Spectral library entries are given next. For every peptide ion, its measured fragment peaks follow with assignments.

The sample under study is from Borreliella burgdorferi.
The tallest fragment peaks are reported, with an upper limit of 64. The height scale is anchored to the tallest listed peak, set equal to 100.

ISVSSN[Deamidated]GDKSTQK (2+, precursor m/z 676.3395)
m/z 110.07 (I=100), m/z 129.10 (I=44) <y1-H2O>, m/z 130.09 (I=20) <y1-NH3>, m/z 143.12 (I=14), m/z 147.11 (I=33) <y1>
m/z 159.11 (I=18), m/z 171.11 (I=10), m/z 173.13 (I=18) <a2>, m/z 178.21 (I=20), m/z 187.11 (I=17)
m/z 197.10 (I=10), m/z 201.12 (I=29) <b2>, m/z 209.10 (I=10), m/z 225.10 (I=20), m/z 240.13 (I=8)
m/z 258.14 (I=19) <y2-NH3>, m/z 270.14 (I=23), m/z 276.16 (I=10), m/z 282.18 (I=16) <b3-H2O>, m/z 463.25 (I=11) <y4>
m/z 483.23 (I=11) <y9++>, m/z 526.75 (I=24) <y10++>, m/z 540.20 (I=10), m/z 540.70 (I=11), m/z 541.20 (I=20)
m/z 576.28 (I=11) <y11++>, m/z 590.23 (I=13), m/z 591.35 (I=12) <y5>, m/z 611.25 (I=20), m/z 616.24 (I=12)
m/z 619.80 (I=24) <y12++>, m/z 625.25 (I=18), m/z 626.25 (I=23), m/z 631.25 (I=13), m/z 639.25 (I=12)
m/z 644.81 (I=9), m/z 652.77 (I=11), m/z 657.76 (I=11), m/z 661.77 (I=27), m/z 666.77 (I=39)
m/z 763.39 (I=28) <y7>, m/z 766.29 (I=8), m/z 878.42 (I=37) <y8>, m/z 906.38 (I=8), m/z 925.36 (I=9)
m/z 965.45 (I=41) <y9>, m/z 997.40 (I=13), m/z 1009.35 (I=8), m/z 1010.36 (I=12), m/z 1034.47 (I=10) <y10-H2O>
m/z 1047.40 (I=9), m/z 1052.48 (I=75) <y10>, m/z 1075.38 (I=14), m/z 1079.40 (I=8), m/z 1080.40 (I=12)
m/z 1081.40 (I=30), m/z 1124.43 (I=10), m/z 1142.44 (I=17), m/z 1151.55 (I=19) <y11>, m/z 1195.47 (I=12)
m/z 1204.43 (I=16), m/z 1213.48 (I=10), m/z 1238.58 (I=9) <y12>, m/z 1249.49 (I=19)
Assignment confidence: 0.99

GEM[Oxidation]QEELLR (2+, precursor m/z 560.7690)
m/z 84.04 (I=11) <immonium E-H2O>, m/z 84.08 (I=25), m/z 86.10 (I=39) <immonium L/I>, m/z 102.06 (I=14) <immonium E>, m/z 120.08 (I=15)
m/z 129.10 (I=78), m/z 130.09 (I=16), m/z 136.08 (I=9), m/z 141.07 (I=14), m/z 147.11 (I=26)
m/z 159.08 (I=32) <a2>, m/z 159.11 (I=8), m/z 165.07 (I=11), m/z 175.12 (I=48) <y1>, m/z 186.12 (I=7)
m/z 187.07 (I=29) <b2>, m/z 195.08 (I=8), m/z 212.10 (I=16), m/z 213.09 (I=11), m/z 215.14 (I=9)
m/z 230.15 (I=9), m/z 231.10 (I=7) <EE-CO internal>, m/z 244.17 (I=48), m/z 259.07 (I=9) <EM[Oxidation]-H2O internal>, m/z 259.09 (I=7) <EE internal>
m/z 275.21 (I=8), m/z 276.10 (I=15) <M[Oxidation]Q internal>, m/z 277.08 (I=7) <EM[Oxidation] internal>, m/z 288.20 (I=27) <y2>, m/z 296.09 (I=10)
m/z 299.14 (I=11), m/z 316.10 (I=12) <b3-H2O>, m/z 334.11 (I=17) <b3>, m/z 401.29 (I=30) <y3>, m/z 435.74 (I=26) <y7-CH4SO++>
m/z 446.24 (I=16), m/z 450.22 (I=26), m/z 459.22 (I=9) <y7-NH3++>, m/z 467.74 (I=27) <y7++>, m/z 511.25 (I=12)
m/z 519.76 (I=8), m/z 520.26 (I=17), m/z 528.77 (I=21) <precursor-CH4SO++>, m/z 530.33 (I=64) <y4>, m/z 542.27 (I=9)
m/z 543.26 (I=18), m/z 551.76 (I=7), m/z 605.36 (I=11), m/z 641.36 (I=12) <y5-H2O>, m/z 646.35 (I=8)
m/z 654.31 (I=8), m/z 659.37 (I=91) <y5>, m/z 692.39 (I=15), m/z 693.30 (I=9), m/z 769.42 (I=12) <y6-H2O>
m/z 770.41 (I=48) <y6-NH3>, m/z 787.43 (I=100) <y6>, m/z 803.39 (I=9), m/z 807.42 (I=11), m/z 846.44 (I=8)
m/z 870.47 (I=35) <y7-CH4SO>, m/z 889.50 (I=14), m/z 890.48 (I=7), m/z 934.47 (I=32) <y7>
Assignment confidence: 0.99

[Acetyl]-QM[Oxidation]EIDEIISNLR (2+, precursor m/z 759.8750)
m/z 120.08 (I=60), m/z 129.10 (I=41), m/z 147.11 (I=9), m/z 157.13 (I=28), m/z 173.13 (I=12)
m/z 175.12 (I=48) <y1>, m/z 183.11 (I=29), m/z 185.13 (I=25), m/z 201.12 (I=70), m/z 217.08 (I=8)
m/z 226.12 (I=14), m/z 228.13 (I=13), m/z 229.12 (I=75), m/z 233.17 (I=20), m/z 245.08 (I=13)
m/z 261.16 (I=12), m/z 271.18 (I=9) <y2-NH3>, m/z 287.18 (I=9), m/z 288.20 (I=20) <y2>, m/z 315.17 (I=8)
m/z 316.15 (I=10), m/z 332.20 (I=21), m/z 376.20 (I=11), m/z 401.29 (I=11), m/z 498.31 (I=9)
m/z 515.33 (I=44), m/z 628.42 (I=25), m/z 715.45 (I=49) <y6>, m/z 716.45 (I=58), m/z 750.91 (I=12)
m/z 826.48 (I=8) <y7-H2O>, m/z 827.48 (I=14), m/z 830.38 (I=52), m/z 844.49 (I=46) <y7>, m/z 845.49 (I=65)
m/z 866.44 (I=12), m/z 944.42 (I=40), m/z 958.96 (I=9), m/z 959.52 (I=62) <y8>, m/z 960.52 (I=100)
m/z 967.47 (I=12), m/z 967.97 (I=22), m/z 974.43 (I=10), m/z 1055.46 (I=11), m/z 1072.60 (I=17) <y9>
m/z 1073.47 (I=60), m/z 1073.61 (I=32), m/z 1082.03 (I=14), m/z 1090.46 (I=8), m/z 1184.64 (I=8)
m/z 1185.64 (I=9), m/z 1186.55 (I=38), m/z 1201.65 (I=12) <y10>, m/z 1202.53 (I=9), m/z 1202.65 (I=32)
m/z 1203.53 (I=10), m/z 1203.65 (I=33), m/z 1316.67 (I=19), m/z 1317.67 (I=48), m/z 1318.68 (I=58)
m/z 1333.62 (I=16), m/z 1334.62 (I=17), m/z 1445.77 (I=8), m/z 1446.77 (I=13)
Assignment confidence: 0.95